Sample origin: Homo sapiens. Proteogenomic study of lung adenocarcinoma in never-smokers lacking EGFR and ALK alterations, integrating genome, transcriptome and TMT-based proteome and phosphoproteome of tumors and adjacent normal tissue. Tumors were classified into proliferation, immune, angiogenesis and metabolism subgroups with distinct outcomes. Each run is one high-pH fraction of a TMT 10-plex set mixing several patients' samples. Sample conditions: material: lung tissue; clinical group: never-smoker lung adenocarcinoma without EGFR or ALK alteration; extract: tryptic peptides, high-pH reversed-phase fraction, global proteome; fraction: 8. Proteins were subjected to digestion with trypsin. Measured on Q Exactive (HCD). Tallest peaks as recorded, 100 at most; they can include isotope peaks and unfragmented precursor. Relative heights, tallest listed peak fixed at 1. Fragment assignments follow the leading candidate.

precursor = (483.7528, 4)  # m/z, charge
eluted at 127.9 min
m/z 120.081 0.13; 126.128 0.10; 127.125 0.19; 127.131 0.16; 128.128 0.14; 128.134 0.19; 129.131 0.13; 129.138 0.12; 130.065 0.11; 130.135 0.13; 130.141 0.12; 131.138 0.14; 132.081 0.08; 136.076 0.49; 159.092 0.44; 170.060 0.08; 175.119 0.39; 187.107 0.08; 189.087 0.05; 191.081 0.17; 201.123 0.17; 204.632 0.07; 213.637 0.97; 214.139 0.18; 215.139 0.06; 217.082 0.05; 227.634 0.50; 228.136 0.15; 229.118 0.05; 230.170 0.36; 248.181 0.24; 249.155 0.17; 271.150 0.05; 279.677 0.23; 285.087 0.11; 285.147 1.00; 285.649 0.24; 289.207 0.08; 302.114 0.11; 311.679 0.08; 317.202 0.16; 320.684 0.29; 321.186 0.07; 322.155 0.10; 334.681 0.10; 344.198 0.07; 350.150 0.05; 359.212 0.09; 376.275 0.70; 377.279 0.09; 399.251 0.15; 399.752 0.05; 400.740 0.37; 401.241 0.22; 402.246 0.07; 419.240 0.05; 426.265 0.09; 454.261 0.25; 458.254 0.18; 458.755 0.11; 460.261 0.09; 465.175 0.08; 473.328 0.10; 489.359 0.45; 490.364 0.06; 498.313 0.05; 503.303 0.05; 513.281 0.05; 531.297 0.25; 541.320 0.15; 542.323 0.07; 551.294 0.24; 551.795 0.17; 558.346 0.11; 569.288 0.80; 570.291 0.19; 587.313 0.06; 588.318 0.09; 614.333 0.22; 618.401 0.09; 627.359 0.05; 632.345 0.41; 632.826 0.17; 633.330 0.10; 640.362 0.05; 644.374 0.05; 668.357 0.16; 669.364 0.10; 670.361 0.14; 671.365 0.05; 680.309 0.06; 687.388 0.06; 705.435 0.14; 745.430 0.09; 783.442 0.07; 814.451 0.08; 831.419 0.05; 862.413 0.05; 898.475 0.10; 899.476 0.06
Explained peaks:
126.128  tag reporter
127.125  tag reporter
127.131  tag reporter
128.128  tag reporter
128.134  tag reporter
129.131  tag reporter
129.138  tag reporter
130.135  tag reporter
130.141  tag reporter
131.138  tag reporter
136.076  immonium Y
159.092  immonium W
175.119  y1
201.123  internal DI-CO
227.634  b2^2
228.136  internal GAV
229.118  internal DI
230.170  tag ion
279.677  y5^2
285.147  b3^2
285.649  b3^2 M+1
289.207  a1
302.114  internal WD
317.202  b1
322.155  internal YW-CO
334.681  b4^2
344.198  y6^2
350.150  internal YW
400.740  y7^2
401.241  y7^2 M+1
426.265  a2
454.261  b2
458.254  y8^2
458.755  y8^2 M+1
465.175  internal YWD
541.320  y5-NH3
542.323  y5-NH3 M+1
551.294  y9^2
551.795  y9^2 M+1
558.346  y5
569.288  b3
570.291  b3 M+1
632.826  y10^2
633.330  y10^2 M+1
640.362  a4
668.357  b4
669.364  b4 M+1
670.361  y6-NH3
671.365  y6-NH3 M+1
687.388  y6
783.442  y7-NH3
831.419  b5
898.475  y8-NH3
899.476  y8-NH3 M+1
Possible identities:
- (+229.16)-SHDVYWDIEGAVRR, 99%
Modified residues: a TMT 6/10/11-plex tag on the N-terminus | Elemental formula: C83[13C]4H131N24[15N]O25 | Monoisotopic mass: 1930.9852 Da | Precursor error: -1.6 ppm | Cleavages seen: 10 of 13 | Order taken from the database: G10-R13